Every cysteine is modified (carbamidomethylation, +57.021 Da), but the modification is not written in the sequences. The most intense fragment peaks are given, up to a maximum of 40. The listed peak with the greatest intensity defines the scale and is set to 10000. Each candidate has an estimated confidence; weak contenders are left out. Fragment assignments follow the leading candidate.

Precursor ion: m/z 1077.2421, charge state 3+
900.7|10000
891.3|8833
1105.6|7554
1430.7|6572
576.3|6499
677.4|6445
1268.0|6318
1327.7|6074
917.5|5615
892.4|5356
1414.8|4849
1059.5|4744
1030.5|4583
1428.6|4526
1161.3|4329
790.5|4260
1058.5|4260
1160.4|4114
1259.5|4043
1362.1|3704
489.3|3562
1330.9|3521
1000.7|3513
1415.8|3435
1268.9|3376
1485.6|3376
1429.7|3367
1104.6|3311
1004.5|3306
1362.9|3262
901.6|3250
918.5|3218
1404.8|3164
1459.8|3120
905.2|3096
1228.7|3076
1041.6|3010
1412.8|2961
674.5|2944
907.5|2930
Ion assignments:
489.3 y4+
576.3 y5+
674.5 y12++
677.4 y6+
790.5 y7+
891.3 y8+
892.4 y8+ iso1
900.7 y17++
1004.5 y9+
1104.6 b23-H2O++
1105.6 y10+
1161.3 b24-H2O++
1327.7 b27++
1404.8 y13+
1412.8 b15-H2O+
1430.7 b15+
1485.6 b30++
Possible sequences:
- LDVAGITGP[Oxidation]VAAYSVPANIGELTLTLTSEVNK: 25%
Measured neutral mass: 3228.704 Da

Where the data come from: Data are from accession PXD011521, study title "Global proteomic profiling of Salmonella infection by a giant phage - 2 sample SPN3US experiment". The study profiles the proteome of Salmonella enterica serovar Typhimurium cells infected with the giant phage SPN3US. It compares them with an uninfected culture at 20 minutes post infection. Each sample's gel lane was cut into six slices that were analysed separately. Cells pelleted and boiled in SDS buffer; SDS-PAGE with six gel slices per lane; TCEP reduction, iodoacetamide alkylation, trypsin digestion; label-free HPLC-ESI-MS/MS on an LTQ Orbitrap Velos Pro. The protein sample was treated with trypsin for digestion. The instrument was LTQ Orbitrap Velos. The fragment scans are low resolution (about ±0.5 m/z).